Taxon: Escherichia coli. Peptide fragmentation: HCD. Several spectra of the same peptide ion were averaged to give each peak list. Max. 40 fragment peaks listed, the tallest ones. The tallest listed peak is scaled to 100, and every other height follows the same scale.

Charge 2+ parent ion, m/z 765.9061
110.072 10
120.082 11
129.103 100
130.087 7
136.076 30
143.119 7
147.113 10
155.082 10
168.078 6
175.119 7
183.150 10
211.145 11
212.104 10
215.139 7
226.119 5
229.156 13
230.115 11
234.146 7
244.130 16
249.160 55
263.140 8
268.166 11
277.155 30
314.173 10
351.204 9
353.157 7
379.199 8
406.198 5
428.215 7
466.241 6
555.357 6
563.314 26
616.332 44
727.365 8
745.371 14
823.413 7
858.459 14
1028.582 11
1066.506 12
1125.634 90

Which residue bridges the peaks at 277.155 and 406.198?
That is a gap of 129.043, so it matches glutamate (E) (residue mass 129.043).

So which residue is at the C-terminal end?
Lysine, i.e. K.

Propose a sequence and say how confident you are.
LYEPGLLEPEGVSK - 99%

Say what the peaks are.
* 129.10 = y1-H2O
* 130.09 = y1-NH3
* 136.08 = imm. Y
* 147.11 = y1
* 155.08 = internal-PG
* 226.12 = internal-GVS-H2O
* 234.15 = y2
* 244.13 = internal-GVS
* 249.16 = a2
* 268.17 = internal-PGL
* 277.16 = b2
* 406.20 = b3
* 563.31 = y11++
* 616.33 = y6
* 727.37 = y7-H2O
* 745.37 = y7
* 858.46 = y8

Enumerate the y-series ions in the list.
y1, y2, y6, y7, y8 and y11.